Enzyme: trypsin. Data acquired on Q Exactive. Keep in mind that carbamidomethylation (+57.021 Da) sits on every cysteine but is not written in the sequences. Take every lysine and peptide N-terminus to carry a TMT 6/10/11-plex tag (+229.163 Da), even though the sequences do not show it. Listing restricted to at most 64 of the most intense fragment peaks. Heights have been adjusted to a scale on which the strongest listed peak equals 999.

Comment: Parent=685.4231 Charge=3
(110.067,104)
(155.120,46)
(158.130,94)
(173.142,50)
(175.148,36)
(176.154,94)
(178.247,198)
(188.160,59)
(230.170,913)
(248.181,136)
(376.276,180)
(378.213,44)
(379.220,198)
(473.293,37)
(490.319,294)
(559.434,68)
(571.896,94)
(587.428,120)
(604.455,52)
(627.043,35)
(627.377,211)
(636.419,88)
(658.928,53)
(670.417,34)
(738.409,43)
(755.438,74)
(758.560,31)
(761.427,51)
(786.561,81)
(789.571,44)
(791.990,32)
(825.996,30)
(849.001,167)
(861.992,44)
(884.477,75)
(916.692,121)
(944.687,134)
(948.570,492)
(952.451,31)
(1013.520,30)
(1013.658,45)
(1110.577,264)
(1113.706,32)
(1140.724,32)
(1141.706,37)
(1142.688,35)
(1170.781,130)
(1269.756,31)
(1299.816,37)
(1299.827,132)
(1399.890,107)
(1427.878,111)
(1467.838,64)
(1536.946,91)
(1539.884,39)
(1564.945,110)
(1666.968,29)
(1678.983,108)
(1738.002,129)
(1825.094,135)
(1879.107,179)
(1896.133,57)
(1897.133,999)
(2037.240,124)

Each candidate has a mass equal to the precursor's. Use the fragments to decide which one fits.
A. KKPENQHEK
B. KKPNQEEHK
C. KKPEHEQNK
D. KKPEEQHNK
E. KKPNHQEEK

D fits best. b and y ion matches: 9 for A, 7 for B, 11 for C, 15 for D and 7 for E.

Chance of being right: 99%
What each peak is: whole tag 230.170 | y1 376.276 | y2-NH3 473.293 | y2 490.319 | a1 559.434 | b1 587.428 | y3 627.377 | y4-NH3 738.409 | y4 755.438 | y5 884.477 | a2 916.692 | b2 944.687 | y6 1013.520 | y7 1110.577 | b4 1170.781 | b5 1299.827 | a6 1399.890 | b6 1427.878 | y8 1467.838 | a7 1536.946 | b7 1564.945 | b8 1678.983